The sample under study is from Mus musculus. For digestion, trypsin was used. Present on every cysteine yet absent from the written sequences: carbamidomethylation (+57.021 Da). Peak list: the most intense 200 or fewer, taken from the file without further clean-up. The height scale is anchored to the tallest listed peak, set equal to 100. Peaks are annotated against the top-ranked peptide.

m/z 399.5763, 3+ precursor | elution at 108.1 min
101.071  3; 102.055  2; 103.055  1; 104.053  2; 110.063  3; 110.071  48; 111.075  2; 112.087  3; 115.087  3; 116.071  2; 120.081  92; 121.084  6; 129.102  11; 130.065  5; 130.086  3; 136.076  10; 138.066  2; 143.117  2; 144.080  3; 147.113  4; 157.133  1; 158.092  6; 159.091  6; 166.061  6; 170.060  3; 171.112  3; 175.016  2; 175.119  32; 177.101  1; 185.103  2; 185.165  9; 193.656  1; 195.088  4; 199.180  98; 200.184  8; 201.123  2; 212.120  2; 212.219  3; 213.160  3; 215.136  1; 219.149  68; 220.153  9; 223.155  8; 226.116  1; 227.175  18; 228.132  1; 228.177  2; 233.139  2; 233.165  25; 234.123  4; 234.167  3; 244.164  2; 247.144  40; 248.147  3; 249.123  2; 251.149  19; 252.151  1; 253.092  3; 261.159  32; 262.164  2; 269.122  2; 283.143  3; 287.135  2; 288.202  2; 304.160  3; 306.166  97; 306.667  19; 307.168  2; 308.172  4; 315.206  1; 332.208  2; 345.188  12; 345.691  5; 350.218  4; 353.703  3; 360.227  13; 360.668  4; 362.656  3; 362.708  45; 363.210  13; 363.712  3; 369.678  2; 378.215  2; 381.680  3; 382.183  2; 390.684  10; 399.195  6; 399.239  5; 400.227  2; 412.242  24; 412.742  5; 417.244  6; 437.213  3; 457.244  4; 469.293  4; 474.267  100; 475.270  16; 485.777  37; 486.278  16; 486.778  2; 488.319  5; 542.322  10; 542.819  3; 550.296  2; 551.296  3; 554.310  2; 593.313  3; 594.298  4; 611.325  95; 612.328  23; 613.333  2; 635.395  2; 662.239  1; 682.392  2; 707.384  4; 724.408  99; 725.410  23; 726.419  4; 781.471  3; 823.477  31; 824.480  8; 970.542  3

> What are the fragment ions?
175.119 y(1) +R, 304.160 y(2) +E, 417.244 y(3) +L, 474.267 y(4) +G, 611.325 y(5) +H, 306.166 y(5)++, 724.408 y(6) +L, 362.708 y(6)++, 823.477 y(7) +V, 412.242 y(7)++, 970.542 y(8) +F, 485.777 y(8)++, 542.322 y(9)++ +L, 227.175 b(2) +LL, 158.092 y(1)-NH3, 287.135 y(2)-NH3, 457.244 y(4)-NH3, 593.313 y(5)-H2O, 594.298 y(5)-NH3, 707.384 y(6)-NH3, 353.703 y(6)-H2O++, 199.180 a(2), 143.117 internal-GL-CO, 171.112 internal-GL, 185.165 internal-VL-CO, 195.088 internal-HG, 213.160 internal-VL, 219.149 internal-FV-CO, 223.155 internal-LH-CO, 233.165 internal-LF-CO, 247.144 internal-FV, 251.149 internal-LH, 261.159 internal-LF, 308.172 internal-LHG, 350.218 internal-VLH, 360.227 internal-LFV, 437.213 internal-HGLE, 102.055 imm(E), 110.071 imm(H), 112.087 imm(R-NH3), 120.081 imm(F), 111.075 imm(H) isotope, 121.084 imm(F) isotope, 200.184 a(2) isotope, 220.153 internal-FV-CO isotope, 228.177 b(2) isotope, 234.167 internal-LF-CO isotope, 248.147 internal-FV isotope, 252.151 internal-LH isotope, 262.164 internal-LF isotope, 306.667 y(5)++ isotope, 307.168 y(5)++ 2nd isotope, 363.210 y(6)++ isotope, 363.712 y(6)++ 2nd isotope, 412.742 y(7)++ isotope, 475.270 y(4) isotope, 486.278 y(8)++ isotope, 486.778 y(8)++ 2nd isotope, 542.819 y(9)++ isotope, 612.328 y(5) isotope, 613.333 y(5) 2nd isotope, 725.410 y(6) isotope, 726.419 y(6) 2nd isotope, 824.480 y(7) isotope

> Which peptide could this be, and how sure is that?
{"LLFVLHGLER": "99%"}